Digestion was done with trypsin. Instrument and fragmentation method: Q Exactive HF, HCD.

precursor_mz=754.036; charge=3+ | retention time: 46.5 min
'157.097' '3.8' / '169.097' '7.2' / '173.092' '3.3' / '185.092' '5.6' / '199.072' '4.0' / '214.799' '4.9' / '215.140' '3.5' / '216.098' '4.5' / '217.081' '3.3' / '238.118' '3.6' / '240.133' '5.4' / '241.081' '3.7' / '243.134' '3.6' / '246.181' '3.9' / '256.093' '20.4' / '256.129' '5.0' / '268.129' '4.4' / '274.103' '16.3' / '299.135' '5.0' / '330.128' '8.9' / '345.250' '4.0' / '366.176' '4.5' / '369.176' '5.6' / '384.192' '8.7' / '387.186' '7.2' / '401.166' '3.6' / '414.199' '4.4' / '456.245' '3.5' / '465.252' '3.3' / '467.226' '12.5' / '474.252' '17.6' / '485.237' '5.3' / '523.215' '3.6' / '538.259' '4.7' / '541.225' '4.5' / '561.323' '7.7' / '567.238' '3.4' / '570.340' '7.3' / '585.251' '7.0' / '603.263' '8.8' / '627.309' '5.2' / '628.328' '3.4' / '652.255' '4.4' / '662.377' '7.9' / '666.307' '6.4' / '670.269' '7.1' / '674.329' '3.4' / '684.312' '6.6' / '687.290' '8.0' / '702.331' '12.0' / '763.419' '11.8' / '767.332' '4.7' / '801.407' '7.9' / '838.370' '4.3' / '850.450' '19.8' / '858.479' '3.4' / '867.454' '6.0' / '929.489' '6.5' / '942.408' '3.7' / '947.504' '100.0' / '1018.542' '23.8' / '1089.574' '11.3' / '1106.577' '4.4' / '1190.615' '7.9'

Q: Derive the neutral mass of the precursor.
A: 2259.086 Da = 3 × (m/z − 1.00728).

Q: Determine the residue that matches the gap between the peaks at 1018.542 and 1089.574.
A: Gap 71.032: alanine (A), residue mass 71.037.

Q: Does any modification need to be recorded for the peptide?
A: None to report.

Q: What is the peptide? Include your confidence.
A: GSELGNEPASQTAAPSTTSEVVK, 0.99

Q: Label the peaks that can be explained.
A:
157.097	int PS-CO
169.097	int PA
173.092	int TA
185.092	int PS
199.072	int SE-H2O
215.140	int EL-CO
216.098	int SQ
217.081	int SE
238.118	int PAS-H2O
240.133	int AAP
243.134	int EL
246.181	y2
256.093	b3-H2O
256.129	int PAS
274.103	b3
345.250	y3
369.176	b4-H2O
387.186	b4
414.199	int ELGN
465.252	y9-H2O++
474.252	y9++
485.237	int PASQT
541.225	b6-NH3
561.323	y5
603.263	int PSTTSE
662.377	y6
670.269	b7-NH3
687.290	b7
763.419	y7
850.450	y8
929.489	y9-H2O
942.408	b10
947.504	y9
1018.542	y10
1089.574	y11
1190.615	y12

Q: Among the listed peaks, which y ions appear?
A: y2, y3, y5, y6, y7, y8, y9, y10, y11 and y12.

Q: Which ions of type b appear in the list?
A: b3, b4, b7 and b10.

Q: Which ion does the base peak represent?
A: That's y9 at m/z 947.504, in other words the last 9 residues (PSTTSEVVK), charge 1+.